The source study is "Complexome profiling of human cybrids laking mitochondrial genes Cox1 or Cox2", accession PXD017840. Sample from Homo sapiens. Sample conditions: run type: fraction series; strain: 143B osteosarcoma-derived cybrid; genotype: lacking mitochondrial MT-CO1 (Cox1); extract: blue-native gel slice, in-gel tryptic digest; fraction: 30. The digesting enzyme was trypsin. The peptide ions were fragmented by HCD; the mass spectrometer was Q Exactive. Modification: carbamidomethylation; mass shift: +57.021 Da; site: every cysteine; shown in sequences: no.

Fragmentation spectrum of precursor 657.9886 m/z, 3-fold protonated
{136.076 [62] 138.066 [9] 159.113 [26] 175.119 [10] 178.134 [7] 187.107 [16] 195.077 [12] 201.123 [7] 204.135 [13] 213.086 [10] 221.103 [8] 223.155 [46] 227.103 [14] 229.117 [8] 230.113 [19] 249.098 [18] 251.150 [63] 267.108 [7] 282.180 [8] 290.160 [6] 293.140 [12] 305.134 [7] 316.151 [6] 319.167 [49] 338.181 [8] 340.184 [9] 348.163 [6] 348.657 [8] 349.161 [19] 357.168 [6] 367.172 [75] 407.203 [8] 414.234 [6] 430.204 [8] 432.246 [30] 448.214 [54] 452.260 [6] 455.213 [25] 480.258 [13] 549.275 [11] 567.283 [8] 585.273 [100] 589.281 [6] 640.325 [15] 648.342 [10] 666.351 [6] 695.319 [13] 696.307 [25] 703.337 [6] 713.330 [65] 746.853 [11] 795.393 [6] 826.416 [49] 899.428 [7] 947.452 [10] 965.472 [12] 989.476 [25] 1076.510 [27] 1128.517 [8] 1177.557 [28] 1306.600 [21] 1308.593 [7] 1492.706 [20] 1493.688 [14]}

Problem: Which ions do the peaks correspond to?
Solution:
136.076 → immonium Y
159.113 → internal SV-CO
175.119 → y1
187.107 → internal SV
201.123 → internal LS
213.086 → b2-NH3
223.155 → internal HL-CO
229.117 → internal VE
230.113 → b2
249.098 → internal HE-H2O
251.150 → internal HL
267.108 → internal HE
293.140 → y5^2
316.151 → internal SVE
319.167 → y3
338.181 → internal HLS
348.163 → y6-H2O^2
348.657 → y6-NH3^2
349.161 → b3-H2O
357.168 → y6^2
367.172 → b3
430.204 → y4-H2O
448.214 → y4
452.260 → a4
480.258 → b4
549.275 → b5-H2O
567.283 → b5
585.273 → y5
589.281 → y10^2
648.342 → b6-H2O
666.351 → b6
695.319 → y6-H2O
696.307 → y6-NH3
703.337 → y12^2
713.330 → y6
746.853 → y13^2
795.393 → b7
826.416 → y7
899.428 → b16^2
965.472 → b9-H2O
989.476 → y8
1076.510 → y9
1128.517 → b10-H2O
1177.557 → y10
1306.600 → y11
1492.706 → y13

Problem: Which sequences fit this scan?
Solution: TQHLSVETSYLQHESGR, probability 99%

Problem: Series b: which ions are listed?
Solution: b2, b3, b4, b5, b6, b7 and b16.

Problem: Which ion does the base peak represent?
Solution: Ion y5 is the peak at m/z 585.273: the last 5 residues (HESGR), charge 1+.